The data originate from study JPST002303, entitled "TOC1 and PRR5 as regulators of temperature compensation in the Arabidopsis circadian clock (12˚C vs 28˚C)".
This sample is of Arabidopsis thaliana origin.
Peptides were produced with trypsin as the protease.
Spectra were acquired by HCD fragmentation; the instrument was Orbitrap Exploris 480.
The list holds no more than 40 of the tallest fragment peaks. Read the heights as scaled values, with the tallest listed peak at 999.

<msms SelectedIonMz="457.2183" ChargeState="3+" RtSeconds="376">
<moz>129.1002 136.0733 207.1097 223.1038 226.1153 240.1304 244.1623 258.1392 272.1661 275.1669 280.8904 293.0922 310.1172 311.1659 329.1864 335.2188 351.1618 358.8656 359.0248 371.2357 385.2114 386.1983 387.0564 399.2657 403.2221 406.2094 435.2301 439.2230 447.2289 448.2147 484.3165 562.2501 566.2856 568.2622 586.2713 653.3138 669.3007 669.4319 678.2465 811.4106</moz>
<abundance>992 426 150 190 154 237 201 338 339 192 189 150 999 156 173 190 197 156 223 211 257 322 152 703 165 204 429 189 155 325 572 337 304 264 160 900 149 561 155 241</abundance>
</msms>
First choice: EKAQEMSYQQK [0.99]
PTMs: none
Theoretical neutral mass: 1368.6344 Da
Precursor error: -0.9 ppm
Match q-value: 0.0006
Observed mass: 1368.633 Da
Order taken from the database: E1-K2, A3-E5, Q10-K11
Fragment ions:
m/z 129.1002: y1-H2O
m/z 136.0733: imm Y
m/z 240.1304: b2-H2O
m/z 258.1392: b2
m/z 275.1669: y2
m/z 311.1659: b3-H2O
m/z 385.2114: y3-H2O
m/z 386.1983: y3-NH3
m/z 403.2221: y3
m/z 439.2230: b4-H2O
m/z 566.2856: y4
m/z 568.2622: b5-H2O
m/z 586.2713: b5
m/z 653.3138: y5